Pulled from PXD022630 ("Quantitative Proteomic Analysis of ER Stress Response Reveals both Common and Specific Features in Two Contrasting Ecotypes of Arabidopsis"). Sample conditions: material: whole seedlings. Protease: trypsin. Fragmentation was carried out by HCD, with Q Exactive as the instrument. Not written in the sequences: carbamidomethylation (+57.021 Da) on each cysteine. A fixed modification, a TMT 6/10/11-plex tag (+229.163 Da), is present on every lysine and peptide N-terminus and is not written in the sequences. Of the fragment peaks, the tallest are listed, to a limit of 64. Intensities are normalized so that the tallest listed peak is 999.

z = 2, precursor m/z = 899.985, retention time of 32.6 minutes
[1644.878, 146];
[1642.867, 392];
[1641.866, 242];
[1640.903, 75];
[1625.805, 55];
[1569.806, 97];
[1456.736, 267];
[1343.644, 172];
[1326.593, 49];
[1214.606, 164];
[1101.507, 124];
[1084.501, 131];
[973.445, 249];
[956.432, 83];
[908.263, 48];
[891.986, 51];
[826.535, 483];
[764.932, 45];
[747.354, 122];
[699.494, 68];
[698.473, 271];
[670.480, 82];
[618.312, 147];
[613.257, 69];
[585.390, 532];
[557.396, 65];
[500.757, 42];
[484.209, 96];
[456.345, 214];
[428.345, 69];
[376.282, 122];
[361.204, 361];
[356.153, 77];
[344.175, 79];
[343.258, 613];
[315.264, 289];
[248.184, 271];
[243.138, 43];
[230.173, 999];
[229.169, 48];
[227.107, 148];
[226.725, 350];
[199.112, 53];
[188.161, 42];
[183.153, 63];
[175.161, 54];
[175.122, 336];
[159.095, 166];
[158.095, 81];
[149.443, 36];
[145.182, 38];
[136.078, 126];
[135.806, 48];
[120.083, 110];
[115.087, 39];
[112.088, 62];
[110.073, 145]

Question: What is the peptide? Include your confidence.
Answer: LIEIQPEEQEWR
Confidence: high
Not ruled out: none close

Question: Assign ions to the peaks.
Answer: imm(R-NH3) 112.088 | y1-NH3 158.095 | imm(W) 159.095 | y1 175.122 | PE-CO internal 199.112 | PE internal 227.107 | tag ion 230.173 | IE internal 243.138 | a1 315.264 | b1 343.258 | y2-NH3 344.175 | PEE internal 356.153 | y2 361.204 | a2 428.345 | b2 456.345 | QPEE internal 484.209 | a3 557.396 | b3 585.390 | PEEQE internal 613.257 | y4 618.312 | a4 670.480 | b4 698.473 | y5 747.354 | b5 826.535 | y7-NH3 956.432 | y7 973.445 | y8-NH3 1084.501 | y8 1101.507 | y9 1214.606 | y10-NH3 1326.593 | y10 1343.644 | y11 1456.736

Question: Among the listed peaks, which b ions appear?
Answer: b1, b2, b3, b4 and b5.